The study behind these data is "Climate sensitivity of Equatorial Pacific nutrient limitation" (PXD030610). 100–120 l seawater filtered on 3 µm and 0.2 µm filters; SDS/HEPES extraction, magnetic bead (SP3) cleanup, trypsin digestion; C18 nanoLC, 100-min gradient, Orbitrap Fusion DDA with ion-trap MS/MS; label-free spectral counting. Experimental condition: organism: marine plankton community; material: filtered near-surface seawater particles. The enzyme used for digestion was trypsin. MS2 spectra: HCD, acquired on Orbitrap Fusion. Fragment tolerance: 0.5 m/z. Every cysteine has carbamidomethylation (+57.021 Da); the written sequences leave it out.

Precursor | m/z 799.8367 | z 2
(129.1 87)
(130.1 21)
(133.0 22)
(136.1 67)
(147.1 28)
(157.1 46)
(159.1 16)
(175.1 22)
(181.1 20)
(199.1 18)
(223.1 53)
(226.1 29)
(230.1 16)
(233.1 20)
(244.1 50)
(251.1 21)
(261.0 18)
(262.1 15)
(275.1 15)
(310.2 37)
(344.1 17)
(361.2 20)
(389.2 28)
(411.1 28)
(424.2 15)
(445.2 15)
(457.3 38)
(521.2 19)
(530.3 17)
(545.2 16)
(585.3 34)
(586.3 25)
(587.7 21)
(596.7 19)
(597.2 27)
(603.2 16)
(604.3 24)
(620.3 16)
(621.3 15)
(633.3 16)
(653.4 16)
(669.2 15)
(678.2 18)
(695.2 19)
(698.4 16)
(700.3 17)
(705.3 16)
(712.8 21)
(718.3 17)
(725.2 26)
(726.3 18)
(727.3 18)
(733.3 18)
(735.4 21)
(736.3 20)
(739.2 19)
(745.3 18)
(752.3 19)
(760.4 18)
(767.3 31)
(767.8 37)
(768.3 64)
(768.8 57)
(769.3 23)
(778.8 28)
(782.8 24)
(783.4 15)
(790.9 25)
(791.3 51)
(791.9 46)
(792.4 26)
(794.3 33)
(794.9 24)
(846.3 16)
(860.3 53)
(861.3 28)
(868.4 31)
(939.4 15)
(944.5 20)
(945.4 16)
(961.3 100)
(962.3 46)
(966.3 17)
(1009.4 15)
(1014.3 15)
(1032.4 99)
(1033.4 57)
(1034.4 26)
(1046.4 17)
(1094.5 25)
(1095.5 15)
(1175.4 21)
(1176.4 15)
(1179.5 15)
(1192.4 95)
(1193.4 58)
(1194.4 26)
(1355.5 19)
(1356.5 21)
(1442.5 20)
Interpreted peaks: 129.1 a2, 136.1 imm Y, 147.1 y1, 157.1 b2, 226.1 b3-H2O, 244.1 b3, 310.2 y2, 389.2 b4-H2O, 457.3 y3, 585.3 y5, 596.7 y10^2+, 678.2 y11^2+, 700.3 y6, 739.2 b7, 790.9 precursor-H2O^2+, 860.3 y7, 861.3 y7 iso1, 961.3 y8, 962.3 y8 iso1, 1014.3 b9, 1032.4 y9, 1033.4 y9 iso1, 1175.4 y10-NH3, 1176.4 y10-NH3 iso1, 1192.4 y10, 1193.4 y10 iso1, 1355.5 y11, 1356.5 y11 iso1, 1442.5 y12
Candidates, best first:
* GVSYCATCDGAFYK (99%)
Formula: C69H99N17O23S2
Cleavages seen: 11 of 13
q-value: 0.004
Residues the ladder does not order: G1-V2, G10-A11